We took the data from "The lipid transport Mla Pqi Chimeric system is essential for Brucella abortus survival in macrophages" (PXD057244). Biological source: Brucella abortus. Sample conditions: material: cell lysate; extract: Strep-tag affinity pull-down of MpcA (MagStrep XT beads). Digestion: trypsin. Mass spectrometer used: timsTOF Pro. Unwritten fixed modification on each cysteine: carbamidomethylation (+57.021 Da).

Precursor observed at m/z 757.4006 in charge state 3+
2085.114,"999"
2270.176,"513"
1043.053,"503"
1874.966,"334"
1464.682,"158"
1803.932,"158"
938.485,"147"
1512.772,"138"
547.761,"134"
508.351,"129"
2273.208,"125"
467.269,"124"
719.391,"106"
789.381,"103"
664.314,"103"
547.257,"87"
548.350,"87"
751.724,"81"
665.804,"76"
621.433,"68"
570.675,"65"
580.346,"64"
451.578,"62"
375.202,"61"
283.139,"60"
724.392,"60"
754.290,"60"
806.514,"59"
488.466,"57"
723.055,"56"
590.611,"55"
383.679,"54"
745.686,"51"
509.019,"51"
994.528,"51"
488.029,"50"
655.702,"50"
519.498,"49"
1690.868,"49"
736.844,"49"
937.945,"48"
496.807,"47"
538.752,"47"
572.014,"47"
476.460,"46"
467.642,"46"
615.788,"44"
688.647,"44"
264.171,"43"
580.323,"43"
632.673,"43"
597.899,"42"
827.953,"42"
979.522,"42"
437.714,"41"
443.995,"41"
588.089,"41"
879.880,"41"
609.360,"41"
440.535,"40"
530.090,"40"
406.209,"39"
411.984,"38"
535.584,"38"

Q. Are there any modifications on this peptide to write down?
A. The answer is no.

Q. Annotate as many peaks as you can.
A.
b3: 283.139
y3: 375.202
b5: 467.269
internal PIALI: 508.351
y10-NH3²⁺: 538.752
y10²⁺: 547.257
b6: 580.346
y11²⁺: 615.788
internal PIALIL: 621.433
y6: 664.314
y20³⁺: 719.391
precursor-NH3³⁺: 751.724
y14²⁺: 789.381
b8: 806.514
y18²⁺: 994.528
y19²⁺: 1043.053
y13: 1464.682
y15: 1690.868
y16: 1803.932
y17: 1874.966
y19: 2085.114
precursor: 2270.176

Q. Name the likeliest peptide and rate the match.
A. NAPIALILHPHPQFGGTMNNK
Estimated confidence: very strong, 99%
Other contenders: none